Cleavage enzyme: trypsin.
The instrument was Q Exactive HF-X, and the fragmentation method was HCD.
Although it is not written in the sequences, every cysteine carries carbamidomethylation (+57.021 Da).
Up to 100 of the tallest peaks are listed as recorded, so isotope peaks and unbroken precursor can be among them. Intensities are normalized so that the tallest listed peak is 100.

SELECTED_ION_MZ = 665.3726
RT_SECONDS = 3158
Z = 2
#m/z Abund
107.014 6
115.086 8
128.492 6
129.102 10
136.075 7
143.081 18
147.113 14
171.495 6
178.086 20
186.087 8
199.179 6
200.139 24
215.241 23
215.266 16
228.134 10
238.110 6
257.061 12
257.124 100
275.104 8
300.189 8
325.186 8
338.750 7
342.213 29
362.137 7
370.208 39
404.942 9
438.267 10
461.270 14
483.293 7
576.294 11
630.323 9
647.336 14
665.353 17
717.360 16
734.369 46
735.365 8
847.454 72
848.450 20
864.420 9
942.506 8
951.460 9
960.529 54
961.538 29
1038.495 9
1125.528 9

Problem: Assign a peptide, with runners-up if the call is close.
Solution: AANILLSADNTVK
Assignment confidence: 99%

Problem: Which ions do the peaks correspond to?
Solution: a2 at 115.086; y1-H2O at 129.102; b2 at 143.081; y1 at 147.113; int(AN) at 186.087; int(NI-CO) at 200.139; int(NI) at 228.134; b3 at 257.124; a4 at 342.213; b4 at 370.208; y4 at 461.270; b5 at 483.293; y5 at 576.294; y6 at 647.336; y7 at 734.369; y8 at 847.454; y8 13C at 848.450; y9 at 960.529; y9 13C at 961.538

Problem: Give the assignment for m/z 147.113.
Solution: The m/z 147.113 peak is y1, meaning the last residue (K), charge 1+.

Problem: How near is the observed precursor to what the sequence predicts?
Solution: The computed m/z is 665.3723; the error is therefore +0.5 ppm.